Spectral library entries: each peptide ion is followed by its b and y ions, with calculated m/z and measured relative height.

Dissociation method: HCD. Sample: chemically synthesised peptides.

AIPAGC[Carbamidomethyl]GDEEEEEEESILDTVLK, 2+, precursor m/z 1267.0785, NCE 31
147.113	11	y1+
185.128	5	b2+
260.197	18	y2+
282.181	5	b3+
359.265	8	y3+
460.313	23	y4+
575.340	17	y5+
688.424	27	y6+
801.508	8	y7+
888.540	14	y8+
1017.583	9	y9+
1090.973	5	y19++
1146.625	15	y10+
1175.018	100	y21++
1275.668	11	y11+
1404.710	12	y12+
1533.753	10	y13+
1662.796	8	y14+
1791.838	4	y15+
1963.887	3	y17+

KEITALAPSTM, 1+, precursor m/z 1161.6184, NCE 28
251.106	1	y2+
258.145	2	b2+
371.229	5	b3+
435.191	15	y4+
472.277	3	b4+
506.228	6	y5+
543.314	13	b5+
619.312	1	y6+
656.398	31	b6+
727.435	100	b7+
791.397	1	y8+
824.488	2	b8+
904.481	1	y9+
911.520	3	b9+
1012.567	5	b10+
1033.523	1	y10+

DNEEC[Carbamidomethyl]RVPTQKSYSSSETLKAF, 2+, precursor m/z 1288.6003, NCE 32
230.077	9	b2+
365.218	53	y3+
478.302	12	y4+
488.162	8	b4+
579.350	9	y5+
804.294	40	b6+
903.362	88	b7+
999.429	18	b17++
1045.023	12	y18++
1049.953	23	b18++
1101.463	11	b9+
1106.495	37	b19++
1170.542	100	b20++
1206.061	83	b21++
1229.521	22	b10+
1231.087	23	y21++
1357.616	16	b11+

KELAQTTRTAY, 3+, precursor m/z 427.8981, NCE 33
182.081	100	y1+
253.118	7	y2+
258.145	23	b2+
336.190	3	b6++
371.229	50	b3+
442.266	58	b4+
464.764	9	b8++
510.267	32	y4+
515.288	7	b9++
550.807	6	b10++
570.325	10	b5+
611.315	75	y5+
671.372	3	b6+
712.362	88	y6+
772.420	3	b7+
840.421	3	y7+

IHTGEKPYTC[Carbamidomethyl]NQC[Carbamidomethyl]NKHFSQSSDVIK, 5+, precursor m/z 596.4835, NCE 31
147.113	51	y1+
251.150	100	b2+
260.197	17	y2+
352.198	14	b3+
359.265	17	y3+
474.292	9	y4+
538.262	41	b5+
561.324	15	y5+
594.279	10	b10++
611.279	8	b15+++
648.356	46	y6+
651.297	17	y16+++
651.301	17	b11++
684.979	11	y17+++
695.360	15	y12++
739.333	11	y18+++
771.684	31	y19+++
775.375	21	y13++
776.415	28	y7+
863.447	25	y8+
874.048	15	b22+++

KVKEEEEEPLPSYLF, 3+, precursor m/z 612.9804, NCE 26
166.086	71	y1+
279.170	22	y2+
501.243	4	b8++
549.769	4	b9++
606.311	22	b10++
626.318	5	y5+
654.838	5	b11++
698.354	38	b12++
779.885	100	b13++
836.427	51	b14++
1001.479	4	b8+
1211.615	10	b10+